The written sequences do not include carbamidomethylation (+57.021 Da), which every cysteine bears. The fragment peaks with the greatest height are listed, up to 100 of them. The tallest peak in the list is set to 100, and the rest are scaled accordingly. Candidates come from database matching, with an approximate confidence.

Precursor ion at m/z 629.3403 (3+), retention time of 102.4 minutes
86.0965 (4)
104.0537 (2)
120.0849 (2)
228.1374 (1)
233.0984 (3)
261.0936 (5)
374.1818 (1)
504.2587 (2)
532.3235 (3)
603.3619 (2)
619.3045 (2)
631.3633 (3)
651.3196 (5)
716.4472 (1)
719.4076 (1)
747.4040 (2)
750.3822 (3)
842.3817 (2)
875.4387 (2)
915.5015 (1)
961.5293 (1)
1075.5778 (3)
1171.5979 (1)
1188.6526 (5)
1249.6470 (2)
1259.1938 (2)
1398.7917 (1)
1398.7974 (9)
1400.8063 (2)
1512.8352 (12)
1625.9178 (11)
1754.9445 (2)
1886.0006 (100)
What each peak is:
ion	m/z
immonium L/I	86.0965
immonium M	104.0537
a2	233.0984
b2	261.0936
b3	374.1818
y5	619.3045
y6	747.4040
y8	961.5293
y9	1075.5778
y10	1188.6526
y12	1398.7974
y13	1512.8352
y14	1625.9178
y15	1754.9445
prec	1886.0006
Putative peptide: MEINPILNTIKDLSER
Confidence in the match: confident
PTMs: none; Theoretical neutral mass: 1884.9979 Da; Matched intensity: 82%; Bonds covered: 9 of 15; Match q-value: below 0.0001; Observed mass: 1884.999 Da; Residues the ladder does not order: P5-I6, T9-I10, D12-R16

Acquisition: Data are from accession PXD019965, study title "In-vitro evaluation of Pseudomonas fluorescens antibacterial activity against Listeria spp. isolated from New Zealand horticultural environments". The sample was prepared from Pseudomonas fluorescens. Sample details: material: cells; medium: BHI broth; time: 24 h growth; extract: whole-cell lysate, tryptic digest. Protein cleavage by trypsin. Acquisition instrument: TripleTOF 6600.